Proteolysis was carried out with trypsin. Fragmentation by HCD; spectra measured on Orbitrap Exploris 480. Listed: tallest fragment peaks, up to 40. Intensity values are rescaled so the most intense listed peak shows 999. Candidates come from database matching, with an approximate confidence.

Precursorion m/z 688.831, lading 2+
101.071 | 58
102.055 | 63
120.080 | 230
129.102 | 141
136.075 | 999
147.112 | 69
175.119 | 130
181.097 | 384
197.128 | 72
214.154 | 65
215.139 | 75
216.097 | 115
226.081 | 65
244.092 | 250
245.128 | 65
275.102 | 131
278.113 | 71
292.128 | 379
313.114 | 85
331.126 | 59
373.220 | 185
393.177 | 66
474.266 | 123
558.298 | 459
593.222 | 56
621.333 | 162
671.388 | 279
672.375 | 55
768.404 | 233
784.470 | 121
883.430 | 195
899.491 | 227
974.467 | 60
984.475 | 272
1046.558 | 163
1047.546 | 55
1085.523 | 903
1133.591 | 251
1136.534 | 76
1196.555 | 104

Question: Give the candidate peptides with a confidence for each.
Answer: YQTTDFFTPTR (99%)

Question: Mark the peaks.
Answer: Q immonium at 101.071, F immonium at 120.080, Y immonium at 136.075, y1 at 175.119, b2-NH3 at 275.102, b2 at 292.128, y3 at 373.220, b3 at 393.177, y4 at 474.266, y5 at 621.333, y6 at 768.404, y7 at 883.430, y8 at 984.475, y9 at 1085.523, y10-NH3 at 1196.555
Probable second peptide in the scan: NESFDILPASQR, charge 2, m/z 688.85; its peaks: b2 at 244.092, b3 at 331.126, y5 at 558.298, b5 at 593.222, y7 at 784.470, y8 at 899.491, y9 at 1046.558, y10 at 1133.591